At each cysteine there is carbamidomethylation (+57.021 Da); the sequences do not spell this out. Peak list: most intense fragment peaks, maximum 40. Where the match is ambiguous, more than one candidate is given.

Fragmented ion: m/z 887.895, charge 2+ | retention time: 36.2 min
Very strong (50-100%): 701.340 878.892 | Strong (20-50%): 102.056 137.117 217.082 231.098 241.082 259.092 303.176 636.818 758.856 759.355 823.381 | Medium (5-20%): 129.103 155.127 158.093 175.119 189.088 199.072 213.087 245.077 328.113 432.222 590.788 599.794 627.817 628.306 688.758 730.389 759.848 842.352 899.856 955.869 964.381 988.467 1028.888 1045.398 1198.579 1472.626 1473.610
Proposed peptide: EEDEQREEAQVEAGR
Probability correct: 99%
Runners-up: nothing close
Modifications: none
Intensity explained: 75%
Backbone bonds with an ion: 9 of 14
Protein: Rho GTPase-activating protein 30 (ARHGAP30, Q7Z6I6)
Precursor neutral mass: 1773.775 Da
What each peak is: a1 = 102.056, y1-NH3 = 158.093, y1 = 175.119, int. ED-CO = 217.082, a2 = 231.098, b2-H2O = 241.082, int. ED = 245.077, b2 = 259.092, y3 = 303.176, y4 = 432.222, y11-H2O++ = 627.817, y11-NH3++ = 628.306, y11++ = 636.818, y12++ = 701.340, y7 = 730.389, y13++ = 758.856, y13++ iso1 = 759.355, y14++ = 823.381, p-H2O++ = 878.892, y9 = 988.467, b8 = 1045.398, b12 = 1472.626

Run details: Source species: Homo sapiens. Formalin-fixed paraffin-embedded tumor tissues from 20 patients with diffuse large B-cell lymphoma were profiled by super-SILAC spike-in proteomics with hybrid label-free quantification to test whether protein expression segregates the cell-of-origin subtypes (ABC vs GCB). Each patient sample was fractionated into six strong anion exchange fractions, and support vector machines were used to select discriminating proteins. Sample details: material: formalin-fixed paraffin-embedded tumor tissue; clinical group: diffuse large B-cell lymphoma; mixed: patient tumor and super-SILAC cell line standard; extract: tryptic peptides, strong anion exchange fractionation. Proteolysis: trypsin. The fragments were produced by HCD.